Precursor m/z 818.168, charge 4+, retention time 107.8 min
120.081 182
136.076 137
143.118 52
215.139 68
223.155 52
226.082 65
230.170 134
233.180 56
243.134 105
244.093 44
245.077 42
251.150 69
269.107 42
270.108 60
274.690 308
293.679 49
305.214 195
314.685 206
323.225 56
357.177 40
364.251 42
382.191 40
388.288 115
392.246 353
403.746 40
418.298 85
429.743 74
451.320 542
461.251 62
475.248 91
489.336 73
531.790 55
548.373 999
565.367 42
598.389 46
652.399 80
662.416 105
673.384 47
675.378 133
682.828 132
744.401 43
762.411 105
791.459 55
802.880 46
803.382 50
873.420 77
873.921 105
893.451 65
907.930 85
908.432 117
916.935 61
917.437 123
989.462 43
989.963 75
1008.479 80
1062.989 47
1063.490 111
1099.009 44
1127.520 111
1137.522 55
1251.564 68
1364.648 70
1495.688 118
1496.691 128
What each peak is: 451.32 is y1 +K[+304.2071]; 548.37 is y2 +P; 274.69 is y2^2; 662.42 is y3 +N; 791.46 is y4 +E; 392.25 is b1 +[+304.2071]-S; 675.38 is b3 +PW; 762.41 is b4 +S; 893.45 is b5 +M; 1008.48 is b6 +D; 1137.52 is b7 +E; 1251.56 is b8 +N; 1364.65 is b9 +L; 1495.69 is b10 +M; 873.42 is b12^2 +HI; 916.94 is b13^2 +S; 1062.99 is b15^2 +YE; 744.40 is b4-18; 907.93 is b13-18^2; 989.46 is b14-18^2; 989.96 is b14-17^2; 364.25 is a1; 215.14 is internal-LE-28; 223.16 is internal-HI-28; 226.08 is internal-EN-18; 243.13 is internal-LE; 244.09 is internal-EN; 245.08 is internal-DE; 251.15 is internal-HI; 269.11 is internal-MH; 357.18 is internal-ENL; 382.19 is internal-LMH; 136.08 is Imm-Y; 305.21 is tag ion; 873.92 is b12^2+i; 908.43 is b13-18^2+i; 917.44 is b13^2+i; 1063.49 is b15^2+i; 1496.69 is b10+i
Sequence: [+304.2071]-SPWSMDENLMHISYEAGILENPK[+304.2071], high, 99%
Mods: a TMTpro tag on the N-terminus and a TMTpro tag on K23
Explained intensity: 72%
Cleavages seen: 16 of 22
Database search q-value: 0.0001
Taxon: Rattus norvegicus
Order taken from the database: P2-W3, H11-I12, Y14-E15, A16-L19

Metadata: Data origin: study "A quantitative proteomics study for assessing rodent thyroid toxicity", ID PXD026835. The origin of the sample is Rattus norvegicus. Sample conditions: strain: Wistar (RjHan:WI), male; material: liver; fraction: 2. Protease: trypsin. Data were collected with HCD fragmentation on Q Exactive HF.